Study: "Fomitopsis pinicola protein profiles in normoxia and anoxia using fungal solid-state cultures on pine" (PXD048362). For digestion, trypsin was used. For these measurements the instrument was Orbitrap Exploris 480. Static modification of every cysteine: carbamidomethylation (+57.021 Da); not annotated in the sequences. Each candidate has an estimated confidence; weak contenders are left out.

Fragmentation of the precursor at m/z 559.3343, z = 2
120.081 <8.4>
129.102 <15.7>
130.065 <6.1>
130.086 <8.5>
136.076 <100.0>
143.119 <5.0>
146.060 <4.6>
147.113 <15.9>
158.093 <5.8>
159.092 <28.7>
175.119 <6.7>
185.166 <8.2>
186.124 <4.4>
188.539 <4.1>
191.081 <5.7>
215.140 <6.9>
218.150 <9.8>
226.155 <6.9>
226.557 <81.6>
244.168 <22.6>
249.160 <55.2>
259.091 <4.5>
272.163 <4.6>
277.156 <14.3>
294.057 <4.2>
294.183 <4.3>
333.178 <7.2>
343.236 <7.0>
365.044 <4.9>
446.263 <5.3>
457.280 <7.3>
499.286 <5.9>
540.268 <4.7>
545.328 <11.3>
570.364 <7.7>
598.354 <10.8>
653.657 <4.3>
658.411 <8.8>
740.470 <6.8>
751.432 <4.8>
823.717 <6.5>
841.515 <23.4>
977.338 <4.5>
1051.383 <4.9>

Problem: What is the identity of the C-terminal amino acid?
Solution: Residue: lysine (K).

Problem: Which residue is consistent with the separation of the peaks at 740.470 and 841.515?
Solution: The observed gap, 101.045, agrees with the residue mass of threonine (T), 101.048.

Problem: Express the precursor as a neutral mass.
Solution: The value is 1116.654 Da, the product of (m/z − 1.00728) and 2.

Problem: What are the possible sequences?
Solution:
1. YLTGLINVPK [firm, 99%]

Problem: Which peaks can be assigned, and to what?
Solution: y1-H2O (129.102) | y1-NH3 (130.086) | Y immonium (136.076) | y1 (147.113) | internal LT (215.140) | y2-H2O (226.155) | y2 (244.168) | a2 (249.160) | internal LTG (272.163) | b2 (277.156) | y3 (343.236) | y4 (457.280) | y5 (570.364) | y7 (740.470) | y8 (841.515)

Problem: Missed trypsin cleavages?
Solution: Zero missed sites.

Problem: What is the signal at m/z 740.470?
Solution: The ion y7 accounts for m/z 740.470: the last 7 residues (GLINVPK), charge 1+.

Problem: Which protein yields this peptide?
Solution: Cytoskeleton assembly control protein (DAEQUDRAFT_16941, A0A165UJH6, Daedalea quercina), residues 268 to 277 (other genes whose proteins hold it: 1).

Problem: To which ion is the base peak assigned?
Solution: That peak, m/z 136.076, is Y immonium: the immonium ion of tyrosine.